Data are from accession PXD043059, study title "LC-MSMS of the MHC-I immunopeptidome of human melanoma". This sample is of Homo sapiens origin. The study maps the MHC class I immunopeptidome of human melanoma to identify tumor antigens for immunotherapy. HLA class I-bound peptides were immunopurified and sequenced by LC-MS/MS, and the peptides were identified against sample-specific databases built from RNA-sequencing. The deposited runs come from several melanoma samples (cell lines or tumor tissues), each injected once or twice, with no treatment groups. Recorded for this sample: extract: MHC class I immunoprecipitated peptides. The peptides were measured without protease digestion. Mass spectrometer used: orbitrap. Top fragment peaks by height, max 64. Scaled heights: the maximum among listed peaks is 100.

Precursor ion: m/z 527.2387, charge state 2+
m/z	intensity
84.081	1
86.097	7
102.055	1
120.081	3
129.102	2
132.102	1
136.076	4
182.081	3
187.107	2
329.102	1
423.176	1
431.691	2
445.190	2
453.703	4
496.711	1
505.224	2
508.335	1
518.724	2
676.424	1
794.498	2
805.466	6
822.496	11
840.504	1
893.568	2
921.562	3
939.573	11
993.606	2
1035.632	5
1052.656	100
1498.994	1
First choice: TQSKDACGML
Est. probability: 60%
Runners-up: something else - 40%
What each peak is:
84.081	1	imm(K-NH3)
86.097	7	imm(L/I)
102.055	1	unassigned
120.081	3	unassigned
129.102	2	unassigned
132.102	1	y1
136.076	4	unassigned
182.081	3	unassigned
187.107	2	unassigned
329.102	1	unassigned
423.176	1	y4
431.691	2	unassigned
445.190	2	unassigned
453.703	4	unassigned
496.711	1	unassigned
505.224	2	unassigned
508.335	1	unassigned
518.724	2	prec-NH3 2+
676.424	1	unassigned
794.498	2	unassigned
805.466	6	unassigned
822.496	11	unassigned
840.504	1	unassigned
893.568	2	unassigned
921.562	3	unassigned
939.573	11	unassigned
993.606	2	unassigned
1035.632	5	unassigned
1052.656	100	unassigned
1498.994	1	unassigned